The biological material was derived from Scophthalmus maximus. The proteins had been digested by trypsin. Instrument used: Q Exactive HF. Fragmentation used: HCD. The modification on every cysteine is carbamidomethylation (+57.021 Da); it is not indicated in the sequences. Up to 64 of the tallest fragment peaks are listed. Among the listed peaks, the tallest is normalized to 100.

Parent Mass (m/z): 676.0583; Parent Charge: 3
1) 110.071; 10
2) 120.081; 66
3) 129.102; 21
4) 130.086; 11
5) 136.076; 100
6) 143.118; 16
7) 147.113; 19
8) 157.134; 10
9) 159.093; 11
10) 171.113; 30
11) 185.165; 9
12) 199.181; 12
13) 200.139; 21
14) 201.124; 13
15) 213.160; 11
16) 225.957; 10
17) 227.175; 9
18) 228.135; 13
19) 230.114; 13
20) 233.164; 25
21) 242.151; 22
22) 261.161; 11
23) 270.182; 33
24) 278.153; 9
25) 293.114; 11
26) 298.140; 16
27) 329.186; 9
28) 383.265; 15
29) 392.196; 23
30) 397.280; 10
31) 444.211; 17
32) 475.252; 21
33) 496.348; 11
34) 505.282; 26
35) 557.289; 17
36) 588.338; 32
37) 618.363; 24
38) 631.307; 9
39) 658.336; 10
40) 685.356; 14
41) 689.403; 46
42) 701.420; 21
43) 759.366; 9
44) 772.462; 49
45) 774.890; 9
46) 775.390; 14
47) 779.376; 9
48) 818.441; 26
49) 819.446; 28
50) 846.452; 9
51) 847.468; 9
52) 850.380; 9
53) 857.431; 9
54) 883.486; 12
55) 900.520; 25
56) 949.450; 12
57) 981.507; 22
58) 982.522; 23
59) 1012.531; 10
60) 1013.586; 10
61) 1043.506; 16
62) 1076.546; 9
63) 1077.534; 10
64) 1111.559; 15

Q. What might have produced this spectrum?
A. VAVLISGTGTNLQALIEQAK [very high]

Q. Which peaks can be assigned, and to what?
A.
147.113 y1+
475.252 y4+
588.338 y5+
701.420 y6+
772.462 y7+
900.520 y8+
1013.586 y9+
171.113 b2+
270.182 b3+
383.265 b4+
496.348 b5+
129.102 y1-H2O+
130.086 y1-NH3+
200.139 y2-H2O+
201.124 y2-NH3+
329.186 y3-NH3+
883.486 y8-NH3+
143.118 a2+
397.280 int(AVLI)

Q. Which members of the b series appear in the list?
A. b2, b3, b4 and b5.

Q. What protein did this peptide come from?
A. Trifunctional purine biosynthetic protein adenosine-3 (SMAX5B_006832, A0A2U9AWJ3), residues 816 to 835; the same sequence is also encoded elsewhere (other genes: 5).

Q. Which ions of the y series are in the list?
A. y1, y4, y5, y6, y7, y8 and y9.